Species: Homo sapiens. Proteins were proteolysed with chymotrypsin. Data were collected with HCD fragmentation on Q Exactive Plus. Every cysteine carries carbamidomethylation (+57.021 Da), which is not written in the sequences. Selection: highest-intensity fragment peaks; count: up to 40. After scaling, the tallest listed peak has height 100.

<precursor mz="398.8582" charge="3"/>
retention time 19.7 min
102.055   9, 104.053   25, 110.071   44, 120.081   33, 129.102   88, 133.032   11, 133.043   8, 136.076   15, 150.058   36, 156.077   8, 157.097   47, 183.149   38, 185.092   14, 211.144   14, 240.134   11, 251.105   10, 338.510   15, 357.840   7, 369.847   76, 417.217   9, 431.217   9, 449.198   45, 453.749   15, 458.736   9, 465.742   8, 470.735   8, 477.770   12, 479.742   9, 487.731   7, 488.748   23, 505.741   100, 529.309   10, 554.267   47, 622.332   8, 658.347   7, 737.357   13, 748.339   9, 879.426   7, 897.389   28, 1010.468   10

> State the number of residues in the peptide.
Its length is 10 residues.

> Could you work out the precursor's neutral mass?
The calculation (m/z − 1.00728) × 3 returns 1193.553 Da.

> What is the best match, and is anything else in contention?
SPLCDRKSTM
Confidence: 0.99

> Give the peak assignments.
y(1) (150.06); y(2) (251.11); y(5) (622.33); y(6) (737.36); y(7) (897.39); y(7)^2 (449.20); y(8) (1010.47); y(8)^2 (505.74); y(9)^2 (554.27); y(9)^3 (369.85); b(2) (185.09); a(2) (157.10); int PL-CO (183.15); int PL (211.14); imm M (104.05); imm C(cam) (133.04)